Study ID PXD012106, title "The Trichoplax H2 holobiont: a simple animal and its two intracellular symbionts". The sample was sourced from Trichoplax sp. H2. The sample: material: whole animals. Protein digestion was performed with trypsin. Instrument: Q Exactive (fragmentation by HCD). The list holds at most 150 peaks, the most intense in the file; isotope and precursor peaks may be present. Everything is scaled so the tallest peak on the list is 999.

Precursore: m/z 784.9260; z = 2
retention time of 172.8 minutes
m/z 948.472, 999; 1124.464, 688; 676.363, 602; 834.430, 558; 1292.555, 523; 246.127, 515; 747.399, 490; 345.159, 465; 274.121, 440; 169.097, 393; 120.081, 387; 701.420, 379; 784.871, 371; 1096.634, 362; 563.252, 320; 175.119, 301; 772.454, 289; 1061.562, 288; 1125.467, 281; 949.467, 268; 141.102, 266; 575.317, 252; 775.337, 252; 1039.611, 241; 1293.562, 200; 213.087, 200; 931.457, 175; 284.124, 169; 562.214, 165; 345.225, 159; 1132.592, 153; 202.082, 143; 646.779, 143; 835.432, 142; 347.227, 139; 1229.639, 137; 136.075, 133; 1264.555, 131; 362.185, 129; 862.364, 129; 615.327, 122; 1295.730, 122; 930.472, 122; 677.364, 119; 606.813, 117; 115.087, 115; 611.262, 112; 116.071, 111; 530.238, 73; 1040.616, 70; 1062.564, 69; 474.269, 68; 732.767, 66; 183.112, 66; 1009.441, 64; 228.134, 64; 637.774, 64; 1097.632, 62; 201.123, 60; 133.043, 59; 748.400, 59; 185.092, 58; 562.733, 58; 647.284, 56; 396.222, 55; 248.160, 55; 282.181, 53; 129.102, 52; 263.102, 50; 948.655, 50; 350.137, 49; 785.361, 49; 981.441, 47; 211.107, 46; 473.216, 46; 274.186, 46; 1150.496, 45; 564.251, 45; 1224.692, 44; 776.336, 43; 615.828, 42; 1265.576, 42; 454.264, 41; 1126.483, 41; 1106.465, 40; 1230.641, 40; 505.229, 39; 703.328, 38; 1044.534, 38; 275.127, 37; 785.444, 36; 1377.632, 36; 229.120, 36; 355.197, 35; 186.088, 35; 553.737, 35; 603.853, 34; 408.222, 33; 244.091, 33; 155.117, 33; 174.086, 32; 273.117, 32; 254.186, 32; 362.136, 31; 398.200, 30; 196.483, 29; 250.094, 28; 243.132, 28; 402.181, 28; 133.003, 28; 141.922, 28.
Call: C(+57.02)LAQGPGLAPTGVVTK
Confidence: 0.99
Not ruled out: none found
Elemental formula: C68H117N19O21S | Calculated mass: 1567.8392 Da | Intensity explained: 22% | Backbone bonds with an ion: 8 of 15 | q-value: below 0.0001 | From protein: Calponin-homology (CH) domain-containing protein (TRIADDRAFT_62084, B3SCS9) | Residues the ladder does not order: C1-L2, P6-L8, P10-V13, T15-K16
Assignments: 129.102 y1-H2O; 133.043 a1; 246.127 a2; 248.160 y2; 274.121 b2; 275.127 b2 iso1; 282.181 int(LAP); 345.159 b3; 347.227 y3; 355.197 int(PTGV); 454.264 int(PTGVV); 473.216 b4; 530.238 b5; 701.420 y7; 772.454 y8; 1039.611 y11; 1040.616 y11 iso1; 1096.634 y12; 1097.632 y12 iso1; 1224.692 y13; 1295.730 y14
Likely co-fragmented peptide: YRNEPDSFDPAINSATTEAVR, charge 3, m/z 785.04; its peaks: 175.119 y1; 274.186 y2; 345.225 y3; 474.269 y4; 563.252 b4; 575.317 y5; 676.363 y6; 747.399 y7; 775.337 b6; 834.430 y8; 862.364 b7; 948.472 y9; 1009.441 b8; 1061.562 y10; 1124.464 b9; 1132.592 y11; 1229.639 y12; 1292.555 b11